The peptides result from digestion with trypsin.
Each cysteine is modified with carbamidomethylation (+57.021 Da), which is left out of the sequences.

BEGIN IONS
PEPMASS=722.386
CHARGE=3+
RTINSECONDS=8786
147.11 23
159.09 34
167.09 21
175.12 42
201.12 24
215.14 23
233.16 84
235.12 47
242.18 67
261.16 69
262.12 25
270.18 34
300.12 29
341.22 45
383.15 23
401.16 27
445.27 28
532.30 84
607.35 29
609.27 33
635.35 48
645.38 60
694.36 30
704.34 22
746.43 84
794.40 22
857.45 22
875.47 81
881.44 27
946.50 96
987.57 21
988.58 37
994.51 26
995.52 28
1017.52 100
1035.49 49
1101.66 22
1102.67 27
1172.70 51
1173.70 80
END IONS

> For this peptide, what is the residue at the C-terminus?
Residue: lysine (K).

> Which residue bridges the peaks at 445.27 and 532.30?
Peak-to-peak difference 87.03; matches serine (S), residue mass 87.03.

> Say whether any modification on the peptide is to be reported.
The answer is no.

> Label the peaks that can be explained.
[(147.11, "y1"), (445.27, "y4"), (532.30, "y5"), (645.38, "y6"), (746.43, "y7"), (875.47, "y8"), (946.50, "y9"), (1017.52, "y10"), (261.16, "b2"), (635.35, "b6"), (1035.49, "b10"), (201.12, "y2-NH3"), (857.45, "y8-H2O"), (233.16, "a2"), (607.35, "a6"), (215.14, "int. TL"), (262.12, "int. FGG"), (300.12, "int. PSD"), (401.16, "int. PSDT")]

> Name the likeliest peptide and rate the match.
FLFGGLPSDTLAAETISNLAK - 0.99

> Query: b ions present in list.
b2, b6 and b10.